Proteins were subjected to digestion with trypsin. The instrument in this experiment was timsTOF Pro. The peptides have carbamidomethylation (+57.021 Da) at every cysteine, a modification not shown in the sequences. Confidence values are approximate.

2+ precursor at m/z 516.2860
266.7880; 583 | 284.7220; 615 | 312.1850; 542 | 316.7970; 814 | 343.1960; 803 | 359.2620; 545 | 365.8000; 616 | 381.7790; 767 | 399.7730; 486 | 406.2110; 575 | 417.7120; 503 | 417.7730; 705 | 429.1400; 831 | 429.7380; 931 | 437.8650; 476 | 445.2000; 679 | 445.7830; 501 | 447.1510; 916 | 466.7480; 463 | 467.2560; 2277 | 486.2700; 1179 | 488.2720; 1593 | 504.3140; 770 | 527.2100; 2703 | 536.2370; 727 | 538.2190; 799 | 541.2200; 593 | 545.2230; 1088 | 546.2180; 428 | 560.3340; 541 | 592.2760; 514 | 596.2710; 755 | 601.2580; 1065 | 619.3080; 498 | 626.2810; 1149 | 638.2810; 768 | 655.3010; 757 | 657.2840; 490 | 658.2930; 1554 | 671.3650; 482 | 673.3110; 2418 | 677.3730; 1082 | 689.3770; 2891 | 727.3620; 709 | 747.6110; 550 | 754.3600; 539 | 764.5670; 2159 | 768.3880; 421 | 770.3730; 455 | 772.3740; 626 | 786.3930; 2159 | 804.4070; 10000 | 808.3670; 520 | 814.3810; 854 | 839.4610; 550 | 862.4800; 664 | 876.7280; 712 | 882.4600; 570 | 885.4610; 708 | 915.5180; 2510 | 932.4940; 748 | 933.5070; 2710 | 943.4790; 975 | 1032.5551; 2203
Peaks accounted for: 359.2620: y3; 560.3340: y6; 689.3770: y7; 804.4070: y8; 932.4940: y9; 466.7480: y9²⁺; 343.1960: b3; 673.3110: b7; 772.3740: b8; 885.4610: b9; 671.3650: y7-H2O; 786.3930: y8-H2O; 655.3010: b7-H2O; 754.3600: b8-H2O
Candidate: VKDEGGSVLK (99%)
Explained intensity: 33%
Bonds covered: 7 of 9
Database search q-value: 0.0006
Residues the ladder does not order: G5-S7